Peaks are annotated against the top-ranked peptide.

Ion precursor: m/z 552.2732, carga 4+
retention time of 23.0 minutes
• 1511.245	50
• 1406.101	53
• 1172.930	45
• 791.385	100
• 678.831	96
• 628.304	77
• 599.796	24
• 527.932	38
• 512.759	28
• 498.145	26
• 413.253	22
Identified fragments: 599.796 (y10^2+) | 628.304 (y11^2+ +G) | 678.831 (y12^2+ +T) | 791.385 (y14^2+ +PQ) | 527.932 (y14^3+)
Sequence: VM[+15.9949]IHQPQTGC[+71.0371]GGHVEDVRR
Reliability: very low, 25%
Also possible: VMIH[+15.9949]QPQTGC[+71.0371]GGHVEDVRR [very low, 10%]
Positional isomers that this scan does not fully resolve.
Measured neutral mass: 2205.064 Da

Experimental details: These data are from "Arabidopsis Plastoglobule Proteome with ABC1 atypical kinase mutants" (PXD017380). This sample is of Arabidopsis thaliana origin. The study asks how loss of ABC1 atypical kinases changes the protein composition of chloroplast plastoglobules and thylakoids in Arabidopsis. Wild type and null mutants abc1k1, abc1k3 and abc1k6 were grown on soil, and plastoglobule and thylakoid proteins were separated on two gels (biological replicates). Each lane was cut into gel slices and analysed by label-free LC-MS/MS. Sample conditions: strain: Col-0; time: 2.5 weeks growth; medium: soil, 16 hour photoperiod. Proteins were proteolysed with trypsin. Acquisition instrument: Q Exactive.